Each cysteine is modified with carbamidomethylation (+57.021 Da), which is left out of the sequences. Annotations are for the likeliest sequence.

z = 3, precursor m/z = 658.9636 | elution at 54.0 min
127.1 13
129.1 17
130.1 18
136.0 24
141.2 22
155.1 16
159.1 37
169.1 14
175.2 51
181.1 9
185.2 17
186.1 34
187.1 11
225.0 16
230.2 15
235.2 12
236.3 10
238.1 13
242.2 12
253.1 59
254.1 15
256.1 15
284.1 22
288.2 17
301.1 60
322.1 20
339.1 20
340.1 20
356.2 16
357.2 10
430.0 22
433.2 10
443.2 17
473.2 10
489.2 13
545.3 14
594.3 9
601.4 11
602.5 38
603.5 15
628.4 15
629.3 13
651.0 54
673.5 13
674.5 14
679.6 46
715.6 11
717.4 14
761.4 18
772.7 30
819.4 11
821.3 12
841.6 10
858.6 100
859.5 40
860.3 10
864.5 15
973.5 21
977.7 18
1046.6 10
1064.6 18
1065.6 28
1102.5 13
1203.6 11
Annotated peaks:
175.2  y1 +R
489.2  y3 +WK
761.4  y6 +NSA
858.6  y7 +P
973.5  y8 +D
1102.5  y9 +E
1203.6  y10 +T
602.5  y10++
651.0  y11++ +P
679.6  y12++ +G
772.7  y13++ +W
186.1  b2 +AN
301.1  b3 +D
169.1  b2-NH3
284.1  b3-NH3
159.1  imm. W
859.5  y7 13C
Proposed sequence: ANDMWGPTEDPNSAWKR 0.99
Modifications: none
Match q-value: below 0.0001
Protein match: Diacylglycerol acyltransferase/mycolyltransferase Ag85B (fbpB, A0QU51)
Location: 216-232
Protein's organism: Mycolicibacterium smegmatis
Measured neutral mass: 1973.869 Da

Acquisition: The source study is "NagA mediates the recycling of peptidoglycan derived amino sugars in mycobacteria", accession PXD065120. Sample from Mycolicibacterium smegmatis. Conditions of this sample: material: whole cells; medium: Middlebrook 7H9; time: mid-exponential phase (OD600 0.8); genotype: wild type. Digested with trypsin. Mass spectrometer: Orbitrap Fusion. Fragments were measured at unit resolution, so match them within 0.5 m/z.